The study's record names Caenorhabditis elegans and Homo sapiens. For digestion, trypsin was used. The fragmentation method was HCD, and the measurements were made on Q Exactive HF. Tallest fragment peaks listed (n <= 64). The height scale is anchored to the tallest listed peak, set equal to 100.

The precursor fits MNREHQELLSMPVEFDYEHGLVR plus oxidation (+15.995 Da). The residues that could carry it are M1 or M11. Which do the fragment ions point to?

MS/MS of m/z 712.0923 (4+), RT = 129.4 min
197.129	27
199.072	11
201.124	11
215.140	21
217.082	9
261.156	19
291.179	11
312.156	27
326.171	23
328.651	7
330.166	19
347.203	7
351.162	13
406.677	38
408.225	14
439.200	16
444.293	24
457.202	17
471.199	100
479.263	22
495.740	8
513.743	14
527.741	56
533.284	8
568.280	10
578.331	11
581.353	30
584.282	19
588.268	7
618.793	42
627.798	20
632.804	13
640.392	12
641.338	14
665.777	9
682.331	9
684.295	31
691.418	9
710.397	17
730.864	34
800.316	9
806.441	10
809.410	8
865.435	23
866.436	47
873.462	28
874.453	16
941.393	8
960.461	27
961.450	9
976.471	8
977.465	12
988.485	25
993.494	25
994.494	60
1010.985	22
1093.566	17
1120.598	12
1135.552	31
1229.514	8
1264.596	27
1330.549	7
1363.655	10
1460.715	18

The ions b6^2 at 406.677, b7^2 at 471.199 and b8^2 at 527.741 fit M1 and not M11. The peptide is M[Oxidation]NREHQELLSMPVEFDYEHGLVR; the site is M1.

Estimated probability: 99%
Fragment annotation: {"int(PV)": 197.129, "int(LS)": 201.124, "y5^2": 291.179, "int(PVE)": 326.171, "y8^3": 330.166, "b6^2": 406.677, "y4": 444.293, "b7^2": 471.199, "b8^2": 527.741, "y9^2": 568.280, "y5": 581.353, "b9^2": 584.282, "int(PVEFD)": 588.268, "b10-18^2": 618.793, "b10^2": 627.798, "y10^2": 632.804, "y11^2": 682.331, "b5": 684.295, "y6": 710.397, "y12^2": 730.864, "y7": 873.462, "b7": 941.393, "y8": 988.485, "y9": 1135.552, "y10": 1264.596, "y11": 1363.655, "y12": 1460.715}
Looks chimeric with: ITGDFEDHVQSVDIVAFNK/3 at m/z 712.02, with b2 215.140, y2 261.156, y3 408.225, y4 479.263, y5 578.331, y6 691.418, y7 806.441, y10 1120.598